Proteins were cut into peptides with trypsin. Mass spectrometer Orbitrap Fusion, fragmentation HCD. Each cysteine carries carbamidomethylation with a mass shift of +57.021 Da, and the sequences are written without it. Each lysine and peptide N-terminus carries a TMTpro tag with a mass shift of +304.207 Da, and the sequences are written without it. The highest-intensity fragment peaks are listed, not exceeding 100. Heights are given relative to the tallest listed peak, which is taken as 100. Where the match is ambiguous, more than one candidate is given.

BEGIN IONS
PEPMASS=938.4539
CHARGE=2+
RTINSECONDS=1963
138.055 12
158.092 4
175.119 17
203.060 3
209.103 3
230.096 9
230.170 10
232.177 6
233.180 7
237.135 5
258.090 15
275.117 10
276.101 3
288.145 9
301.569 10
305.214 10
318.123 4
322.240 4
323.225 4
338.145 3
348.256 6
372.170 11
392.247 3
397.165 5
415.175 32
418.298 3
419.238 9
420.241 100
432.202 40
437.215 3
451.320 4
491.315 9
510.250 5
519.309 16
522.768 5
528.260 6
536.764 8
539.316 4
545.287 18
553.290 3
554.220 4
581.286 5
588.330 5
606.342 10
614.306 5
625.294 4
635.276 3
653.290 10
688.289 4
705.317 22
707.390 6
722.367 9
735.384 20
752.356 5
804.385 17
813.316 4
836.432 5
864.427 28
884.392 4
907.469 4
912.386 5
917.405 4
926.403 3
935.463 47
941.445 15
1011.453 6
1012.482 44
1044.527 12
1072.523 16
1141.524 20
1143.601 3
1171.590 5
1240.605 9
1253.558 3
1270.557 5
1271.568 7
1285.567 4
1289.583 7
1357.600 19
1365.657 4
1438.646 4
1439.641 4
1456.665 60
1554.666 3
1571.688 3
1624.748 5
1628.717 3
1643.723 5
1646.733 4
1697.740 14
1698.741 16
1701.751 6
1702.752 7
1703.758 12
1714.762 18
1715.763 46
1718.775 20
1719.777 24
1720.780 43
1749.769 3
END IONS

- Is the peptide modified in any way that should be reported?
  No.

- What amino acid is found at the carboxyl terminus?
  That is arginine (R).

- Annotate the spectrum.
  [(175.12, "y1"), (432.20, "y3"), (545.29, "y4"), (705.32, "y5"), (804.39, "y6"), (941.45, "y7"), (1012.48, "y8"), (1141.52, "y9"), (1270.56, "y10"), (1357.60, "y11"), (1456.67, "y12"), (420.24, "b1"), (519.31, "b2"), (606.34, "b3"), (735.38, "b4"), (864.43, "b5"), (935.46, "b6"), (1072.52, "b7"), (536.76, "b7++"), (1171.59, "b8"), (158.09, "y1-NH3"), (318.12, "y2-NH3"), (415.18, "y3-NH3"), (528.26, "y4-NH3"), (688.29, "y5-NH3"), (1438.65, "y12-H2O"), (1439.64, "y12-NH3"), (588.33, "b3-H2O"), (392.25, "a1"), (491.32, "a2"), (707.39, "a4"), (836.43, "a5"), (907.47, "a6"), (1044.53, "a7"), (1143.60, "a8"), (209.10, "internal AH"), (230.10, "internal PC-CO"), (237.14, "internal HV"), (258.09, "internal PC"), (338.15, "internal EAH"), (397.17, "internal HVC"), (437.22, "internal EAHV"), (510.25, "internal HVCL"), (305.21, "whole tag"), (1271.57, "y10 isotope")]

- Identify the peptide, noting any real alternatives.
  * DVSEEAHVCLPCR | 0.99

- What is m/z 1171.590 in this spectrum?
  The m/z 1171.590 peak is b8, meaning the first 8 residues (DVSEEAHV), charge 1+.